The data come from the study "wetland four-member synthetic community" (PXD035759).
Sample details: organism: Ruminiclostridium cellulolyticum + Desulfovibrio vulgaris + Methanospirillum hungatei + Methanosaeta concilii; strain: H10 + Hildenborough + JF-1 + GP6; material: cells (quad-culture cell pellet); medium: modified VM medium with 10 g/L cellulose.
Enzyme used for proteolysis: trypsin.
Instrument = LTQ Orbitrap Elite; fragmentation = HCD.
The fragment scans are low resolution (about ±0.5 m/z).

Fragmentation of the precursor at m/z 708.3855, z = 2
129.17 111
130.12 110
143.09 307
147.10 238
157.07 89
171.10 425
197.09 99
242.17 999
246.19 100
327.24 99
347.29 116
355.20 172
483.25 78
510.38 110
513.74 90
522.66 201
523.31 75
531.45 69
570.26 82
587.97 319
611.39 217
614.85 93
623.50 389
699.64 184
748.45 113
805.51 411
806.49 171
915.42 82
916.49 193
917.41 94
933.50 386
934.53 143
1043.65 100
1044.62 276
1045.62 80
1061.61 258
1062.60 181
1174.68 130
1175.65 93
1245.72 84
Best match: GLALQQGHTYTVK
Estimated confidence: firm
Alternatives: none close
Mods: none
Cleavages seen: 10 of 12
Species: Ruminiclostridium cellulolyticum
Observed mass: 1414.756 Da
Order not fixed by the main ion series: G1-L2, H8-T9
Annotation: {"129.17": "y1-H2O", "143.09": "a2", "147.10": "y1", "171.10": "b2", "242.17": "b3", "246.19": "y2", "327.24": "a4", "347.29": "y3", "355.20": "b4", "483.25": "b5", "510.38": "y4", "531.45": "y9++", "587.97": "y10++", "611.39": "y5 or b6", "623.50": "y11++", "699.64": "precursor-H2O++", "748.45": "y6", "805.51": "y7", "806.49": "y7 iso1", "915.42": "y8-H2O", "916.49": "y8-NH3", "917.41": "y8-NH3 iso1", "933.50": "y8", "934.53": "y8 iso1", "1043.65": "y9-H2O", "1044.62": "y9-NH3", "1045.62": "y9-NH3 iso1", "1061.61": "y9", "1062.60": "y9 iso1", "1174.68": "y10", "1175.65": "y10 iso1", "1245.72": "y11"}